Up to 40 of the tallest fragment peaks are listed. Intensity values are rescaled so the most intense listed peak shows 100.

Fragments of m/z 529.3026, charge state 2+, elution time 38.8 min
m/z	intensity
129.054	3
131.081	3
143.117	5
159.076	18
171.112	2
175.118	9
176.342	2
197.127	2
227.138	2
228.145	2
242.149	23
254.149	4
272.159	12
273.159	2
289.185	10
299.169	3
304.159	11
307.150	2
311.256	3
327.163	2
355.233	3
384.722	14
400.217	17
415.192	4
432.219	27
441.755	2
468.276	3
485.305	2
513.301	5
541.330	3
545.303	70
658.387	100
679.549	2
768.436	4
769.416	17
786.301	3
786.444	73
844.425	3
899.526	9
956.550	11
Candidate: TGLQILQER
Est. probability: 99%
Next best: -
Modifications: none
Molecular formula: C45H80N14O15
Calculated mass: 1056.5928 Da
Matched intensity: 91%
Bonds covered: 8 of 8
Protein match: Translation initiation factor IF-3, mitochondrial (MTIF3, Q9H2K0)
Species: Homo sapiens
Stretches of unproven order: none
Marked peaks:
m/z 658.39: y5
m/z 786.44: y6
m/z 545.30: y4
m/z 432.22: y3
m/z 242.15: int. LQ
m/z 159.08: b2
m/z 400.22: b4
m/z 769.42: y6-NH3
m/z 384.72: y6-H2O++
m/z 272.16: b3
m/z 304.16: y2
m/z 956.55: y8
m/z 899.53: y7
m/z 175.12: y1
m/z 513.30: b5
m/z 143.12: int. GL-CO
m/z 254.15: b3-H2O
m/z 768.44: y6-H2O
m/z 415.19: y3-NH3
m/z 299.17: int. GLQ
m/z 131.08: a2
m/z 355.23: int. LQI
m/z 485.31: a5
m/z 441.76: y7-NH3++
m/z 171.11: int. GL

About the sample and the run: This sample is of Homo sapiens origin. Dissociation method: HCD.